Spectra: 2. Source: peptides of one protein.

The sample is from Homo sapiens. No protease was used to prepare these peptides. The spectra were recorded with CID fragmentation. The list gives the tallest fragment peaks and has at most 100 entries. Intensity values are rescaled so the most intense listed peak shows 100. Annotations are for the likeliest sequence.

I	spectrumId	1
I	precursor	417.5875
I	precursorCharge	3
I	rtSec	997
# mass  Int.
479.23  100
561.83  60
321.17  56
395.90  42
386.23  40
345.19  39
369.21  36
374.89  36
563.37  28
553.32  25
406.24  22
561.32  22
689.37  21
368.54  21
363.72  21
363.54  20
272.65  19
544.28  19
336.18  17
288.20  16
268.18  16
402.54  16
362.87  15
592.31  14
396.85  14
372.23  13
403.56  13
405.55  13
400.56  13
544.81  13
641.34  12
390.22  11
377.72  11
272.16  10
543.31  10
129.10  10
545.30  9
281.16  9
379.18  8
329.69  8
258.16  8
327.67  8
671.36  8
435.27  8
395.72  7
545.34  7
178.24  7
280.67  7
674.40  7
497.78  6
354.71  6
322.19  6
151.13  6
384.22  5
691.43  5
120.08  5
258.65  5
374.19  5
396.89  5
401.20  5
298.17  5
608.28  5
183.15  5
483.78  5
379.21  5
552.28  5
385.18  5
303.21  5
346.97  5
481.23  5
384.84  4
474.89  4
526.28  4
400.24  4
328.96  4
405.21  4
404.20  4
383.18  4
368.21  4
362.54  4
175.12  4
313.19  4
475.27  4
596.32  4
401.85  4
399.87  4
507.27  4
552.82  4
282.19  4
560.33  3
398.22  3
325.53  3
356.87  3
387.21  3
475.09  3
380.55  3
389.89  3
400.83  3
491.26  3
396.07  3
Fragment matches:
ion	m/z
y(2)	303.21
y(4)	563.37
y(4)++	282.19
y(5)	691.43
y(7)++	483.78
y(8)++	561.83
y(8)+++	374.89
b(4)	560.33
b(4)++	280.67
b(8)++	552.82
y(1)-H2O	129.10
y(5)-NH3	674.40
y(7)-NH3++	475.27
y(8)-NH3++	553.32
b(2)-NH3	268.18
b(4)-NH3	543.31
b(4)-NH3++	272.16
b(5)-NH3	671.36
b(5)-NH3++	336.18
F immonium	120.08
Call: KRFQQFIRK (very strong, 99%)

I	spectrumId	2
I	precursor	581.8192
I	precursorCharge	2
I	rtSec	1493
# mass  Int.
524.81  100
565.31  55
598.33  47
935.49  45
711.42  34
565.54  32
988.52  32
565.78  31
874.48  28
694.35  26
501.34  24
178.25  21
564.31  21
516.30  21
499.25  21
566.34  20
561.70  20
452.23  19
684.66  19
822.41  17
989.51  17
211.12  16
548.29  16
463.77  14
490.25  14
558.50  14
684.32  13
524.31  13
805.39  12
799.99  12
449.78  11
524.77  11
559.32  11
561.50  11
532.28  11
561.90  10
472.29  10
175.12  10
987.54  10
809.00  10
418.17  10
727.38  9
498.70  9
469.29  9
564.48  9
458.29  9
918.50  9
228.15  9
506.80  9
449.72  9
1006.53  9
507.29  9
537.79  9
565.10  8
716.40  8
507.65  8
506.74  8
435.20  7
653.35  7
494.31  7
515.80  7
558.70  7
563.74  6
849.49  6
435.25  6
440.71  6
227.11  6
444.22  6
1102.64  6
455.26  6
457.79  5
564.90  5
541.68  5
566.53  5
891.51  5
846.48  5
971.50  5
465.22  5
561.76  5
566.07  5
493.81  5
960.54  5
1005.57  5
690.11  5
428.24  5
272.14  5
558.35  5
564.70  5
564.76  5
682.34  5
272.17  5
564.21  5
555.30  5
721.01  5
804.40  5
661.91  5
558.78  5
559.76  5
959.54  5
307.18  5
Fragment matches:
ion	m/z
y(1)	175.12
y(3)	452.23
y(4)	565.31
y(5)	694.35
y(6)	822.41
y(7)	935.49
b(2)	228.15
b(4)	469.29
b(5)	598.33
b(6)	711.42
b(7)	874.48
b(8)	988.52
y(2)-NH3	272.14
y(3)-NH3	435.20
y(4)-NH3	548.29
y(6)-H2O	804.40
y(6)-NH3	805.39
y(8)-NH3++	537.79
b(2)-NH3	211.12
b(8)-NH3	971.50
Call: ARLQEIYNR (very strong, 99%)

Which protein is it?
Rho guanine nucleotide exchange factor 2 (ARHGEF2, Q92974).

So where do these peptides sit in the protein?
KRFQQFIRK (360-368), ARLQEIYNR (440-448).

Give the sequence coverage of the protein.
18 of 986 residues covered (2%).